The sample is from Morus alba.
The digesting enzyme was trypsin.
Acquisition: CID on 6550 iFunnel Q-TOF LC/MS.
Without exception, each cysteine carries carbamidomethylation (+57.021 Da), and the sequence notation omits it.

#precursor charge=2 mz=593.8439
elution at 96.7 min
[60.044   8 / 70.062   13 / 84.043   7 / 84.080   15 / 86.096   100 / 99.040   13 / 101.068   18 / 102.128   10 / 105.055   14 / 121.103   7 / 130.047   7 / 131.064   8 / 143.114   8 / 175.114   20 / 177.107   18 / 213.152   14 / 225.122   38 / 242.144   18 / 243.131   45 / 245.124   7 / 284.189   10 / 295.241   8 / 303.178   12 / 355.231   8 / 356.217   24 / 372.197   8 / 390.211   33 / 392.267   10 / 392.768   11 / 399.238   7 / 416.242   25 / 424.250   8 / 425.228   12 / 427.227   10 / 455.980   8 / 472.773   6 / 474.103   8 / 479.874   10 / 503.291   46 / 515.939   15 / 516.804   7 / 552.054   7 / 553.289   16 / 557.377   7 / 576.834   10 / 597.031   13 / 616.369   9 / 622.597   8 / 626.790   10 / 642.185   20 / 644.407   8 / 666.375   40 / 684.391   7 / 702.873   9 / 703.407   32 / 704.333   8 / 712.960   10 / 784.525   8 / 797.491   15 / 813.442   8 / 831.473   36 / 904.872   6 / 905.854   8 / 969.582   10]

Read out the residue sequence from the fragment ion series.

The neutral mass is 1185.673 Da for the 2+ precursor at m/z 593.8439.

Beginning at water plus a proton (19.018), read the y ions from the C-terminus:
y2 303.178: +284.160 = a gap consistent with Q + R
y3 390.211: +87.033 = S
y4 503.291: +113.080 = L/I
y5 616.369: +113.078 = L/I
y6 703.407: +87.038 = S
y7 831.473: +128.066 = Q
From the final y ion to the full peptide (MH+): 355.21 = a stretch that the mass alone does not identify

Starting from a proton (1.007), the b series reads from the N-terminus:
b2 243.131: +242.124 = a gap consistent with E + L/I, or K + N
b3 356.217: +113.086 = L/I
b? 684.391: +328.174 = a stretch that the mass alone does not identify
b? 797.491: +113.100 = L/I
Subtract the last b ion from the whole peptide (MH+, less water): 371.18 = a stretch that the mass alone does not identify

Sequence with mass gaps: [242.124]LQSLLS[284.160]. L stands for leucine or isoleucine, which have the same mass.

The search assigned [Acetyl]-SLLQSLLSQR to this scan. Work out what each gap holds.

242.124 Da is [Acetyl]-SL, whose residues add up to 242.127.
284.160 Da is QR, whose residues add up to 284.160.
Peptide mass: 1185.672 Da (calculated).

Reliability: 0.99
Peak identities: 303.178 (y2+ +QR), 390.211 (y3+ +S), 503.291 (y4+ +L), 616.369 (y5+ +L), 703.407 (y6+ +S), 831.473 (y7+ +Q), 416.242 (y7++), 472.773 (y8++ +L), 243.131 (b2+ +[Acetyl]-SL), 356.217 (b3+ +L), 684.391 (b6+ +QSL), 797.491 (b7+ +L), 372.197 (y3-H2O+), 813.442 (y7-H2O+), 225.122 (b2-H2O+), 553.289 (b5-H2O+), 666.375 (b6-H2O+), 355.231 (internal-LLQ), 60.044 (S immonium), 84.043 (Q-NH3 immonium), 86.096 (L/I immonium)